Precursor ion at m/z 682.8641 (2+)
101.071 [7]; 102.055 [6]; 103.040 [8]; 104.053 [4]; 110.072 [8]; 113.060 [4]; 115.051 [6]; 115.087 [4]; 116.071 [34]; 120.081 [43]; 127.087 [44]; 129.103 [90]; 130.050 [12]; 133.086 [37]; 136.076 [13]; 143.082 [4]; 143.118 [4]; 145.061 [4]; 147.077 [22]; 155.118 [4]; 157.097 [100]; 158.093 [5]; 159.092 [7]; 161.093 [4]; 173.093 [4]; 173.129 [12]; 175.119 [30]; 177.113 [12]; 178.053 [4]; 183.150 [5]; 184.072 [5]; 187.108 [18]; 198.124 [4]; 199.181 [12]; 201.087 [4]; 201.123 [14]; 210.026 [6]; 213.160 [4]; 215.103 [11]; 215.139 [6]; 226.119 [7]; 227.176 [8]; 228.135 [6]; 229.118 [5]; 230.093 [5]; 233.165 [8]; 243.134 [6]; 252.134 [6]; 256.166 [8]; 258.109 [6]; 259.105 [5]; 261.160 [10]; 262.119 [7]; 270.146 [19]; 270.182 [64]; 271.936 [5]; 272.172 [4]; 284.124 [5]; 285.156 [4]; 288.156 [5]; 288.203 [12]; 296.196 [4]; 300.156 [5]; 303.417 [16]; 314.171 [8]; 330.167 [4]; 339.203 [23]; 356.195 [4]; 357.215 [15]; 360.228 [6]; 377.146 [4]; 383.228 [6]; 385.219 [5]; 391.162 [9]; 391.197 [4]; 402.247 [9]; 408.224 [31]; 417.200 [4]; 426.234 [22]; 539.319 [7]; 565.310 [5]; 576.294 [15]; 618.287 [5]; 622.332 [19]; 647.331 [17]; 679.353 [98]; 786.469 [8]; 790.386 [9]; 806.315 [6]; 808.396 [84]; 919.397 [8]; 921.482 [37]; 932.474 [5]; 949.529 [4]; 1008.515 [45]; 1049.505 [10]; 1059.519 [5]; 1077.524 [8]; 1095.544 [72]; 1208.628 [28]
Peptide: (+43.01)-ILSSLEGGYNLR
Match confidence: high, 90%
Mods: carbamylation on the N-terminus
Chemical formula: C59H97N17O20
Calculated monoisotopic mass: 1363.7096 Da
From protein: Histone deacetylase domain-containing protein (NITINOP_3275, A0A0S4KV17)
Residues: 287-298
Protein's organism: Candidatus Nitrospira
Measured neutral mass: 1363.714 Da
Annotated peaks:
m/z 175.119: y1 +R
m/z 288.203: y2 +L
m/z 402.247: y3 +N
m/z 565.310: y4 +Y
m/z 622.332: y5 +G
m/z 679.353: y6 +G
m/z 808.396: y7 +E
m/z 921.482: y8 +L
m/z 1008.515: y9 +S
m/z 1095.544: y10 +S
m/z 1208.628: y11 +L
m/z 157.097: b1 +(+43.01)-I
m/z 270.182: b2 +L
m/z 357.215: b3 +S
m/z 1077.524: b10
m/z 158.093: y1-17
m/z 385.219: y3-17
m/z 790.386: y7-18
m/z 339.203: b3-18
m/z 426.234: b4-18
m/z 539.319: b5-18
m/z 1059.519: b10-18
m/z 129.103: a1
m/z 115.051: int(GG)
m/z 173.129: int(LS-28)
m/z 201.123: int(LS)
m/z 215.139: int(LE-28)
m/z 228.135: int(NL)
m/z 243.134: int(LE)
m/z 270.146: int(LSS-18)
m/z 288.156: int(LSS)
m/z 300.156: int(LEG)
m/z 330.167: int(SLE)
m/z 391.197: int(YNL)
m/z 417.200: int(SSLE)
m/z 102.055: Imm-E
m/z 136.076: Imm-Y

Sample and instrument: Sampled organism(s): Candidatus Nitrospira inopinata. Proteins were proteolysed with trypsin. Spectra were recorded on Q Exactive HF using HCD fragmentation.